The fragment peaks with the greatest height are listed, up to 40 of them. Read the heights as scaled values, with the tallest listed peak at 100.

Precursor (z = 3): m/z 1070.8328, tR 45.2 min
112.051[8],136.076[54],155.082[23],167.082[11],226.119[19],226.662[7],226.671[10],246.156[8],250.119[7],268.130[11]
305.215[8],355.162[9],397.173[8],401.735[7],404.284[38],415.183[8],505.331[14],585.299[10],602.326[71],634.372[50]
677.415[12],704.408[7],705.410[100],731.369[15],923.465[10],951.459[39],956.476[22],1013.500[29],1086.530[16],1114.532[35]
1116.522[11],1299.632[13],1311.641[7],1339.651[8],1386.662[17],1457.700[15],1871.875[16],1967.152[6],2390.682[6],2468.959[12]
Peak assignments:
ion	m/z
y2+	246.156
y6+	602.326
y7+	731.369
y9+	956.476
y10+	1013.500
y13+	1299.632
y14+	1386.662
y15+	1457.700
y19+	1871.875
b1+	404.284
b2+	505.331
b3+	634.372
b4+	705.410
b6+	951.459
b7+	1114.532
y6-NH3+	585.299
a4+	677.415
a6+	923.465
a7+	1086.530
int. PG	155.082
int. PQ	226.119
int. PQE	355.162
int. PSTE	415.183
imm Y	136.076
intact tag	305.215
First choice: [TMTpro]-VTEAPC[Methylthio]YPGAPSTEASGQTGPQEPTSARA - 0.99
Mods: a TMTpro tag on the N-terminus and methylthio (MMTS) blocking on C6 | Elemental formula: C128[13C]7H213N35[15N]2O49S2 | Calculated monoisotopic mass: 3209.4930 Da | Explained intensity: 84% | Bond coverage: 15 of 28 | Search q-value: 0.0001 | From protein: Alpha-taxilin (TXLNA, P40222) | Taxon: Homo sapiens | Measured neutral mass: 3209.477 Da | Residues whose order the peaks leave open: P5-C6, P8-A10, P11-E14, G17-T19, P21-Q22, P24-A27, R28-A29

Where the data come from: Derived from Homo sapiens. Recorded for this sample: strain: LNCaP; material: nuclear lysate. The protease used was trypsin. Run on Orbitrap Exploris 480, fragmented with HCD.